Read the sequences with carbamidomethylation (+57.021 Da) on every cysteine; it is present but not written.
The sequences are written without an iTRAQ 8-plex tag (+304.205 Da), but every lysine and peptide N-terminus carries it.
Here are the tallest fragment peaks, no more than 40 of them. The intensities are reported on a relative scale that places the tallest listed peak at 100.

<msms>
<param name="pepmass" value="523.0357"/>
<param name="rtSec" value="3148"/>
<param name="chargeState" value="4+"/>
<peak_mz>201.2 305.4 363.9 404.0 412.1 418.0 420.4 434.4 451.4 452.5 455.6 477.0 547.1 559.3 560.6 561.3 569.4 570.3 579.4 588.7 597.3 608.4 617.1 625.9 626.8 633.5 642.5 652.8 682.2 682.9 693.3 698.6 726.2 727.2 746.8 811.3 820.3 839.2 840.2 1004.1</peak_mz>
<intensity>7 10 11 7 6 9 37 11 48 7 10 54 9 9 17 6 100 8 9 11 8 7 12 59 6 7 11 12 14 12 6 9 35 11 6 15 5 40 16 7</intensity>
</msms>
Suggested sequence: EYELLSDELNQK (confidence 0.99)
PTMs: only the fixed ones
Chemical formula: C78[13C]14H149N21[15N]2O31
Mass error: -3.0 ppm
Protein: Kinesin-1 heavy chain (Kif5b, Q2PQA9)
Location: 515-526
Observed mass: 2088.114 Da
Ion assignments: 569.4 -> a2 or y7++, 625.9 -> y8++, 477.0 -> b5++, 451.4 -> y1, 839.2 -> b4, 420.4 -> b4++, 726.2 -> b3, 840.2 -> b4 13C, 682.2 -> y9++, 617.1 -> y8-H2O++, 434.4 -> b1 or y1-NH3, 642.5 -> b8++, 363.9 -> b3++, 727.2 -> b3 13C, 579.4 -> y2, 597.3 -> b2, 633.5 -> b8-H2O++, 404.0 -> y4++, 452.5 -> y1 13C, 693.3 -> y3

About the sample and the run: Sample from Rattus rattus. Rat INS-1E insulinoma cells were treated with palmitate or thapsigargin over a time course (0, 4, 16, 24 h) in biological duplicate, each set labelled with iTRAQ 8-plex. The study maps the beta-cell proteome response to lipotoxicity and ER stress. Experimental condition: material: INS-1E insulinoma cells; strain: INS-1E. Proteins were cut into peptides with trypsin. Acquisition details: instrument LTQ Orbitrap Velos, fragmentation CID. Fragment masses are of low resolution, good to about 0.5 m/z.